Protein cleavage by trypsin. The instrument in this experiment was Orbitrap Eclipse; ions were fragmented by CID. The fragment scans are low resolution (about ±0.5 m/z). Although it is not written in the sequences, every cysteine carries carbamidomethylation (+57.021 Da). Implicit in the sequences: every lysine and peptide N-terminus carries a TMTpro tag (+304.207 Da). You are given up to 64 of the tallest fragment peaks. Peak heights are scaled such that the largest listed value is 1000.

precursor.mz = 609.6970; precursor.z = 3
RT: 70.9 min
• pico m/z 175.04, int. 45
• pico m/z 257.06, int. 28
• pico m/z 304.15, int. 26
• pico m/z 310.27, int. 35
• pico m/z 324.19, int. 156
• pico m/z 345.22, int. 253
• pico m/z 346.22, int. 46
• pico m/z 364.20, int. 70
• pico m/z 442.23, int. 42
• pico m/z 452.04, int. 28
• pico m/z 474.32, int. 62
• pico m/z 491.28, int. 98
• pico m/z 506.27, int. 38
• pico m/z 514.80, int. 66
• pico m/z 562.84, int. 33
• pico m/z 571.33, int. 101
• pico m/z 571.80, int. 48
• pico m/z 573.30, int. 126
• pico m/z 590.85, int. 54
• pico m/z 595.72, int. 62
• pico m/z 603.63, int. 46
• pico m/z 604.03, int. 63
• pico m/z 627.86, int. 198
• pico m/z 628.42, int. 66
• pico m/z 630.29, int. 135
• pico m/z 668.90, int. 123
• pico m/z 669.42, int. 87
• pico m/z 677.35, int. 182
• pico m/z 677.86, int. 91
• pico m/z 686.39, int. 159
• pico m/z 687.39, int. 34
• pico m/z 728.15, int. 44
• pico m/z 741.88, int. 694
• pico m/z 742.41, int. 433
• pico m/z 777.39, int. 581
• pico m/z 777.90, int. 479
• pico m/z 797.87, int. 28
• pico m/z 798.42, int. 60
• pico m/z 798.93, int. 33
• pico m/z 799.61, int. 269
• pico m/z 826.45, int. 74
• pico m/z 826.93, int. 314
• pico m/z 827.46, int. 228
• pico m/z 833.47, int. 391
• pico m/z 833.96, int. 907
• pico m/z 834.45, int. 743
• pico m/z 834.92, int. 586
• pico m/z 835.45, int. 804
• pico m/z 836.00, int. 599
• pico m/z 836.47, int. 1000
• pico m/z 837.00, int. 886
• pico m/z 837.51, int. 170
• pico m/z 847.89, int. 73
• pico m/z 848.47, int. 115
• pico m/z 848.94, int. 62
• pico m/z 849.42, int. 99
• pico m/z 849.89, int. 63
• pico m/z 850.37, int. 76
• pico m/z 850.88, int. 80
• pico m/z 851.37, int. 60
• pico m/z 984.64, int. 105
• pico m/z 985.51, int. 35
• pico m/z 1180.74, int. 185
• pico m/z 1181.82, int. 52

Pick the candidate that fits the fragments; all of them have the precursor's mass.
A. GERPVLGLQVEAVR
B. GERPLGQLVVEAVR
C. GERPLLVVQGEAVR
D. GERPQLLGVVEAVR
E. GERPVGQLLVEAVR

Best fit: E
b and y ion matches: 15 for A, 14 for B, 12 for C, 15 for D and 19 for E.

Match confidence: confident, 99%
Ion assignments: 175.04 = y1, 345.22 = y3, 474.32 = y4, 573.30 = y5, 686.39 = y6, 799.61 = y7, 984.64 = y9, 1180.74 = y11, 590.85 = y11^2, 491.28 = b2, 324.19 = b3^2, 514.80 = b7^2, 571.33 = b8^2, 627.86 = b9^2, 677.35 = b10^2, 741.88 = b11^2, 777.39 = b12^2, 826.93 = b13^2, 630.29 = b3-17, 826.45 = b5-17, 687.39 = y6 13C, 985.51 = y9 13C, 1181.82 = y11 13C